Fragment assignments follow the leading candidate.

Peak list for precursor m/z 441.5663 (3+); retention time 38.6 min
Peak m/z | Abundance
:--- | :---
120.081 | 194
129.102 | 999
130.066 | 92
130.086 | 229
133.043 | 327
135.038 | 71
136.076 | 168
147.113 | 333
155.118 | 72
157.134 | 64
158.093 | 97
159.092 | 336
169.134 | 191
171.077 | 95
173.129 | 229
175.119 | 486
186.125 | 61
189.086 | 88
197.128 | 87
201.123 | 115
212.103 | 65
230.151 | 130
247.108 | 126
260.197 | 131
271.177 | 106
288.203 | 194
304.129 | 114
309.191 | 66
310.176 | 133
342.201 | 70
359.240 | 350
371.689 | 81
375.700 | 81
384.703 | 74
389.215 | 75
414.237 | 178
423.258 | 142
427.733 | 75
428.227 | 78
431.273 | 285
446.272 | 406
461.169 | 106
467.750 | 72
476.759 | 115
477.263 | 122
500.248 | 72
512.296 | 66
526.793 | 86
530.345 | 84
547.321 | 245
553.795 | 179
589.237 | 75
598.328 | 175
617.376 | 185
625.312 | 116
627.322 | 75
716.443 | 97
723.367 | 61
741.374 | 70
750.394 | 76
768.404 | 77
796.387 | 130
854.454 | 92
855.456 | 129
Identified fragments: 175.12 [y1] | 431.27 [y4] | 530.35 [y5] | 617.38 [y6] | 309.19 [y6^2] | 716.44 [y7] | 158.09 [y1-17] | 414.24 [y8-18^2] | 589.24 [b4-18] | 136.08 [imm. Y] | 159.09 [imm. W]
Assignment: QYWEVSVAGKR - confident, 99%
Calculated monoisotopic mass: 1321.6779 Da
Precursor error: -0.6 ppm
Share of listed intensity explained: 21%
Bonds covered: 5 of 10
Protein's organism: Dicentrarchus labrax
Residues the ladder does not order: Q1-E4, A8-K10

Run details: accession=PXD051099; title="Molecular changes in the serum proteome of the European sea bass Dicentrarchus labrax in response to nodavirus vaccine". The biological material was derived from Dicentrarchus labrax. Recorded for this sample: material: blood serum. The protease here was trypsin. Acquisition instrument: Orbitrap Exploris 480.